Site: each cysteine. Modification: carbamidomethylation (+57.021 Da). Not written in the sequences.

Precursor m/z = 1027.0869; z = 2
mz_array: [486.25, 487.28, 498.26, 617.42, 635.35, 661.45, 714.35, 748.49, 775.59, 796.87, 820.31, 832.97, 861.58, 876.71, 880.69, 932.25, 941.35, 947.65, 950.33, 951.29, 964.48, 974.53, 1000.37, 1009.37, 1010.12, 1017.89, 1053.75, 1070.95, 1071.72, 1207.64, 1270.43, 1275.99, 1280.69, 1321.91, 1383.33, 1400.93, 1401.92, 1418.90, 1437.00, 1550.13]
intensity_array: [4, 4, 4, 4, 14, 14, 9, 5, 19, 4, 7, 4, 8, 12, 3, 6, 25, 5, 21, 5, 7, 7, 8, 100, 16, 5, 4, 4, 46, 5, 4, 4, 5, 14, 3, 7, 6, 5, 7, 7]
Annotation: 486.25 [b4-H2O]; 498.26 [y4]; 635.35 [y5]; 661.45 [y11++]; 714.35 [b6-H2O]; 748.49 [y6]; 775.59 [y13++]; 832.97 [y14++]; 861.58 [y7]; 876.71 [b15-H2O++]; 941.35 [b16-H2O++]; 950.33 [b16++]; 964.48 [b8-H2O]; 974.53 [y8]; 1053.75 [y9-H2O]; 1071.72 [y9]; 1207.64 [y10]; 1321.91 [y11]; 1400.93 [b12-H2O]; 1437.00 [y12]; 1550.13 [y13]
Best candidate: QFLDIDNK[+8.0142]PILIHTIEK[+8.0142], probability 0.95; alternatively QFLDLDNK[+8.0142]PILIHTLEK[+8.0142], probability 0.05
Modifications: a heavy SILAC label on K8 and a heavy SILAC label on K17
Calculated mass: 2052.1590 Da
Matched intensity: 55%
Neutral mass: 2052.159 Da
Stretches of unproven order: Q1-L3, T14-E16

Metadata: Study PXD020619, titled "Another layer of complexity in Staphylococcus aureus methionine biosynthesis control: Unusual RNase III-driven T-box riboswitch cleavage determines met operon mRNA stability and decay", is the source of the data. The sample material stems from Staphylococcus aureus subsp. aureus str. Newman. Recorded for this sample: strain: Newman; material: cells; medium: chemically defined medium without methionine; treatment: methionine addition after methionine deprivation; dose: 10 mM methionine. Proteins were digested with trypsin. Fragment masses are of low resolution, good to about 0.5 m/z.